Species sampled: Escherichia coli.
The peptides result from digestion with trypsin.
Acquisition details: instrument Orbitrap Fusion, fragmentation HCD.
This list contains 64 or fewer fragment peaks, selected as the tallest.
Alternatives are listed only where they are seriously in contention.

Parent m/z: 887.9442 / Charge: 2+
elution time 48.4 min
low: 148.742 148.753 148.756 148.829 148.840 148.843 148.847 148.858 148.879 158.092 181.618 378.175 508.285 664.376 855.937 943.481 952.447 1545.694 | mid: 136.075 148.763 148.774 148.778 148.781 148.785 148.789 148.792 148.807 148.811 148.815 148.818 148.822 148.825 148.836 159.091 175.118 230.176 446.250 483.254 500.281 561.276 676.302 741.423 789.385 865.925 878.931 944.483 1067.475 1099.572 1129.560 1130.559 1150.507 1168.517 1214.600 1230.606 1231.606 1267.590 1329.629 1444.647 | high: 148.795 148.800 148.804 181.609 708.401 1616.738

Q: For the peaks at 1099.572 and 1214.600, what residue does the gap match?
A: The interval measures 115.028 and matches aspartate (D), residue mass 115.027.

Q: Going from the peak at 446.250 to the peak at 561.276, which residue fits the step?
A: The difference is 115.026, which corresponds to aspartate (D), residue mass 115.027.

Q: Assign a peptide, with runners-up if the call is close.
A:
1) (+229.16)-TDDDLYDTVIGYR: very high, 99%

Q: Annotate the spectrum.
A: imm Y at 136.075, y1-NH3 at 158.092, y1 at 175.118, y3-NH3 at 378.175, b2 at 446.250, y4 at 508.285, b3 at 561.276, b4 at 676.302, y6 at 708.401, b5 at 789.385, precursor-H2O^2 at 878.931, b6 at 952.447, b7 at 1067.475, y9 at 1099.572, b8-H2O at 1150.507, b8 at 1168.517, y10 at 1214.600, b9 at 1267.590, y11 at 1329.629, y12 at 1444.647